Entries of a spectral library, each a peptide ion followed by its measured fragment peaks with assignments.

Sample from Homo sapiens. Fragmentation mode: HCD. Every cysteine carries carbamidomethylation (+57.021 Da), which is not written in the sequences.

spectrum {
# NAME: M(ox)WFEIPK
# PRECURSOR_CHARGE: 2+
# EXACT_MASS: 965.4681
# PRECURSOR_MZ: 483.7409
No.|Ion m/z|abundance [%]|ion
1|244.165|100.0|y_2
2|633.360|41.4|y_5
3|451.741|38.9|precursor-64^2
4|306.127|31.9|a_2
5|659.322|22.7|b_5-64
6|226.155|18.4|y_2-18
7|334.121|17.0|b_2
8|199.087|15.0|
9|546.234|11.9|b_4-64
10|147.113|11.8|y_1
11|129.102|11.6|y_1-18
12|357.249|10.4|y_3
13|242.129|10.4|
14|829.422|9.4|
15|130.065|9.3|
16|486.291|8.5|y_4
17|819.438|8.4|y_6
18|610.234|8.2|b_4
19|277.118|7.8|internal FE
20|481.190|6.7|b_3
21|463.196|6.1|internal WFE
22|175.053|5.6|
23|317.094|5.5|
24|120.081|5.2|F immonium
25|344.139|5.1|
26|171.091|4.7|
27|130.086|4.2|y_1-17
28|270.124|3.9|b_2-64
29|225.066|3.4|
30|586.263|3.3|
31|225.101|3.2|
32|390.205|3.2|internal FEI
33|479.192|3.1|
34|631.324|2.9|
35|417.191|2.9|b_3-64
36|567.990|2.8|
37|289.099|2.7|
38|129.055|2.7|
39|468.282|2.7|y_4-18
40|835.435|2.6|
41|350.150|2.3|
42|316.111|2.3|b_2-18
43|469.277|2.3|
44|440.280|2.2|
45|372.134|2.2|
46|473.182|2.1|
47|389.196|2.0|
48|111.044|2.0|
49|558.271|2.0|
50|169.076|1.9|
51|209.128|1.9|
52|802.422|1.9|
53|170.060|1.8|
54|401.711|1.8|y_6-17^2
55|306.159|1.7|internal WF-28
56|443.231|1.7|
57|159.092|1.7|W immonium
58|175.087|1.6|
59|261.105|1.6|
60|700.365|1.6|
61|227.139|1.6|y_2-17
62|334.155|1.3|internal WF
63|409.214|1.1|
64|630.323|1.0|
}
Confidence in the match: very high, 99%

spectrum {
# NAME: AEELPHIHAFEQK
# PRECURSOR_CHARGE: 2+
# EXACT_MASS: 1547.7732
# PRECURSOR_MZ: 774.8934
No.|Ion m/z|abundance [%]|ion
1|129.102|100.0|y_1-18
2|201.087|99.9|b_2
3|330.129|78.2|b_3
4|110.071|55.9|H immonium
5|1106.570|48.0|y_9
6|147.112|42.4|y_1
7|173.092|32.9|a_2
8|759.378|32.6|y_6
9|235.119|30.1|internal PH
10|553.790|29.2|y_9^2
11|130.086|27.4|y_1-17
12|251.149|24.0|internal HI
13|244.165|23.0|
14|258.144|22.8|y_2-17
15|1056.578|21.1|
16|231.124|19.3|
17|223.155|17.8|internal HI-28
18|257.161|16.2|y_2-18
19|832.409|15.9|
20|872.463|15.7|y_7
21|136.076|15.7|
22|505.266|14.3|y_8^2
23|622.323|14.2|y_5
24|653.861|13.7|
25|240.134|13.3|
26|1009.521|13.1|y_8
27|275.171|13.0|y_2
28|242.186|12.3|
29|386.203|10.5|y_3-18
30|960.467|10.3|
31|556.298|10.2|internal PHIHA
32|1055.578|9.8|
33|120.081|9.3|F immonium
34|588.317|9.3|
35|260.196|9.2|
36|226.118|8.7|
37|790.407|8.7|b_7
38|703.371|8.6|internal PHIHAF
39|712.438|8.3|
40|1169.654|8.1|
41|215.139|8.1|
42|1089.541|8.0|y_9-17
43|485.267|7.8|
44|379.247|7.7|
45|551.288|7.3|y_4
46|927.457|7.1|b_8
47|407.241|5.2|
48|259.092|5.0|internal EE
49|210.025|5.0|
50|175.119|4.9|
51|213.087|4.9|
52|956.513|4.9|
53|340.160|4.8|
54|998.500|4.7|b_9
55|404.214|4.3|y_3
56|677.323|4.3|b_6
57|348.202|4.2|internal LPH
58|207.124|4.1|internal PH-28
59|978.495|3.9|
60|361.231|3.9|
61|443.212|3.8|b_4
62|240.097|3.7|
63|155.081|3.7|
64|416.207|3.6|
}
Confidence in the match: very high, 99%

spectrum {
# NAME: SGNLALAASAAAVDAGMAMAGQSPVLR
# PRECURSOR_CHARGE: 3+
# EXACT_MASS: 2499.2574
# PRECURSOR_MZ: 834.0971
No.|Ion m/z|abundance [%]|ion
1|756.439|100.0|y_7
2|827.478|78.0|y_8
3|958.520|54.0|y_9
4|1242.748|51.8|
5|1029.554|38.0|y_10
6|484.324|37.5|y_4
7|571.357|30.2|y_5
8|443.227|25.6|b_5
9|556.314|20.9|b_6
10|257.125|20.5|internal AGQ
11|175.120|20.2|y_1
12|259.105|20.0|b_3
13|699.411|16.3|y_6
14|1218.617|16.3|y_12 M+1
15|372.189|16.2|b_4
16|627.344|16.2|b_7
17|1217.618|16.2|y_12
18|299.173|16.0|internal NLA
19|610.320|15.2|b_7-17
20|539.287|13.8|b_6-17
21|383.194|12.0|
22|1198.681|11.7|
23|1288.654|11.6|y_13
24|1403.678|11.6|y_14
25|698.383|11.6|b_8
26|235.109|11.5|
27|239.114|11.5|
28|860.565|11.3|
29|998.532|11.2|b_12
30|398.205|11.1|
31|240.098|10.9|
32|426.200|10.6|b_5-17
33|681.360|10.5|b_8-17
34|288.202|10.4|y_2
35|1503.759|9.8|
36|1404.664|9.4|
37|1097.618|8.6|
38|425.214|5.8|b_5-18
39|657.320|5.7|
40|1340.680|5.6|b_16
41|577.371|5.4|
42|344.195|5.3|a_4
43|327.167|5.2|
44|671.352|5.2|
45|767.400|5.1|b_9-18
46|582.322|5.1|
47|810.444|5.0|y_8-17
48|568.271|5.0|
49|1197.678|5.0|
50|690.459|4.9|
51|408.190|4.8|
52|203.085|4.8|internal MA
53|244.092|4.7|internal DAG
54|910.476|4.6|b_11-17
55|739.409|4.5|y_7-17
56|228.135|4.5|internal NL
57|586.281|4.4|
58|339.166|4.4|
59|415.233|4.3|a_5
60|1160.597|4.2|y_11
61|723.404|4.2|
62|468.295|4.2|
63|1031.548|4.1|
64|785.395|4.0|
}
Confidence in the match: very high, 99%

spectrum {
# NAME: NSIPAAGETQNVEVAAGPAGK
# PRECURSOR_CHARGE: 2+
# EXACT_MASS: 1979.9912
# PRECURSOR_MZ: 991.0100
No.|Ion m/z|abundance [%]|ion
1|833.929|100.0|y_18^2
2|315.168|34.2|b_3
3|1666.854|33.3|y_18
4|297.158|32.0|b_3-18
5|571.323|27.3|y_7
6|429.248|27.1|y_5
7|202.084|21.3|b_2
8|500.287|20.8|y_6
9|799.436|20.8|y_9
10|1427.721|20.4|y_15
11|1241.657|18.4|y_13
12|426.201|13.7|internal PAAGE
13|825.420|13.3|y_18-17^2
14|1012.551|13.0|y_11
15|240.136|13.0|internal PAA
16|670.393|12.6|y_8
17|372.227|12.0|y_4
18|1498.760|10.6|y_16
19|824.924|10.4|y_18-18^2
20|169.098|10.3|internal PA
21|898.505|9.1|y_10
22|868.419|8.0|
23|1140.608|7.7|y_12
24|204.136|6.9|y_2
25|174.089|6.6|a_2
26|1096.537|6.6|
27|279.147|6.2|
28|527.250|5.7|internal PAAGET
29|890.476|5.6|y_19^2
30|997.466|5.4|
31|769.358|5.1|
32|1370.705|5.1|y_14
33|184.073|5.0|b_2-18
34|141.103|4.8|internal PA-28
35|226.121|4.8|internal AGP
36|1167.580|4.6|
37|1238.617|4.5|
38|1569.790|4.5|y_17
39|699.383|4.5|
40|269.162|4.4|
41|298.136|4.0|
42|655.312|3.9|
43|1295.627|3.4|
44|287.173|3.4|a_3
45|509.240|3.3|
46|536.287|3.3|b_6-18
47|1123.572|3.2|y_12-17
48|238.120|3.2|
49|354.179|3.0|
50|280.131|3.0|
51|398.206|2.8|
52|186.125|2.7|y_2-18
53|423.201|2.6|
54|749.881|2.5|y_16^2
55|380.195|2.2|
56|816.418|2.1|
57|129.103|2.1|y_1-18
58|351.205|2.0|
59|283.142|1.9|internal GPAG
60|1079.509|1.8|
61|422.242|1.2|
62|408.191|1.1|
63|1183.122|1.1|
64|147.114|1.1|y_1
}
Confidence in the match: very high, 99%

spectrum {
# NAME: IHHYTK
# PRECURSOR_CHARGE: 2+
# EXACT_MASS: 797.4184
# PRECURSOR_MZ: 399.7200
No.|Ion m/z|abundance [%]|ion
1|343.174|100.0|y_5^2
2|548.282|76.4|y_4
3|301.129|75.2|internal HY
4|251.150|62.1|b_2
5|110.071|51.2|H immonium
6|166.061|48.4|
7|275.124|33.4|internal HH
8|129.102|31.7|y_1-18
9|234.123|31.4|
10|273.134|28.9|internal HY-28
11|685.340|27.4|y_5
12|411.222|26.7|y_3
13|147.112|25.9|y_1
14|388.208|22.6|b_3
15|420.179|22.2|
16|130.086|22.2|y_1-17
17|223.155|19.5|a_2
18|530.271|18.0|y_4-18
19|248.160|16.0|y_2
20|402.176|12.1|internal HYT
21|340.139|12.1|
22|258.098|10.5|
23|521.225|10.4|
24|370.198|10.2|b_3-18
25|334.168|10.0|y_5-18^2
26|178.133|9.9|
27|438.187|8.7|internal HHY
28|136.075|7.7|Y immonium
29|539.235|7.5|internal HHYT
30|466.183|7.3|
31|366.155|6.6|
32|430.171|6.3|
33|230.149|6.2|y_2-18
34|384.166|5.9|internal HYT-18
35|667.327|5.6|y_5-18
36|382.198|5.4|
37|325.656|4.8|
38|390.710|4.7|precursor-18^2
39|551.271|4.7|b_4
40|303.118|4.4|
41|274.644|4.2|y_4^2
42|634.308|4.0|b_5-18
43|567.228|3.9|
44|557.246|3.7|
45|393.212|3.4|y_3-18
46|325.163|3.4|
47|138.066|3.3|
48|329.121|3.1|
49|652.318|3.0|b_5
50|285.109|3.0|
51|265.117|2.9|internal YT
52|247.128|2.9|internal HH-28
53|512.259|2.6|
54|237.122|2.4|internal YT-28
55|650.304|2.3|
56|171.149|2.3|
57|190.134|2.1|
58|228.093|2.1|
59|207.160|2.1|
60|321.160|2.1|
61|513.253|2.0|
62|202.108|2.0|
63|228.113|1.8|
64|670.330|1.8|
}
Confidence in the match: high, 90%